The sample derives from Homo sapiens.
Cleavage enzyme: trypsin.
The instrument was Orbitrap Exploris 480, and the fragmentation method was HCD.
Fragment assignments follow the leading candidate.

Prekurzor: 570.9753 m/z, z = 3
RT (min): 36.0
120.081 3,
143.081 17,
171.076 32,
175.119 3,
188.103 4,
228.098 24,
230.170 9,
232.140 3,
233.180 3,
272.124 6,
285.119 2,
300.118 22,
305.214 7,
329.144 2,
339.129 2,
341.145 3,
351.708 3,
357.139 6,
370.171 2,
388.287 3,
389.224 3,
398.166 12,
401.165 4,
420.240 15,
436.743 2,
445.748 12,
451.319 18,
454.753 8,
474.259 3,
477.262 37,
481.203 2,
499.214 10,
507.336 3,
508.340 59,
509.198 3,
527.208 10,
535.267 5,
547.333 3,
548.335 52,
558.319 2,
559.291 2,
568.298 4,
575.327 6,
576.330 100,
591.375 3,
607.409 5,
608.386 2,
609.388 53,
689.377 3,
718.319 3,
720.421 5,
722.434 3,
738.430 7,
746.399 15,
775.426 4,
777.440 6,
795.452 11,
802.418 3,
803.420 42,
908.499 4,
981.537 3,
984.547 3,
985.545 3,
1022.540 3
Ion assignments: 451.319 (y1 +K(+304.21)), 508.340 (y2 +G), 609.388 (y3 +T), 738.430 (y4 +E), 795.452 (y5 +G), 908.499 (y6 +P(+15.99)), 454.753 (y6²⁺), 1022.540 (y8 +GG), 568.298 (y9²⁺ +P(+15.99)), 420.240 (b1 +(+304.21)-D), 477.262 (b2 +G), 576.330 (b3 +V), 689.377 (b4 +P(+15.99)), 746.399 (b5 +G), 803.420 (b6 +G), 591.375 (y3-H2O), 720.421 (y4-H2O), 777.440 (y5-H2O), 389.224 (y5-H2O²⁺), 445.748 (y6-H2O²⁺), 474.259 (y7-H2O²⁺), 559.291 (y9-H2O²⁺), 558.319 (b3-H2O), 548.335 (a3), 775.426 (a6), 143.081 (internal P(+15.99)G-CO), 171.076 (internal P(+15.99)G), 228.098 (internal P(+15.99)GG), 285.119 (internal GGP(+15.99)G), 300.118 (internal P(+15.99)GE), 341.145 (internal P(+15.99)GGP(+15.99)), 357.139 (internal GP(+15.99)GE), 398.166 (internal P(+15.99)GGP(+15.99)G), 401.165 (internal P(+15.99)GET), 527.208 (internal P(+15.99)GGP(+15.99)GE), 305.214 (intact tag)
Interpretation: (+304.21)-DGVP(+15.99)GGP(+15.99)GETGK(+304.21)
Estimated probability: 0.90
PTMs: a TMTpro tag on the N-terminus, oxidation on P4, oxidation on P7 and a TMTpro tag on K12 | Monoisotopic mass: 1709.9081 Da | Precursor mass error: -2.4 ppm | Bonds covered: 11 of 11 | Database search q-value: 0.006 | Protein: Collagen alpha-3(VI) chain (COL6A3, P12111) | Residues: 2185-2196 | Protein's organism: Homo sapiens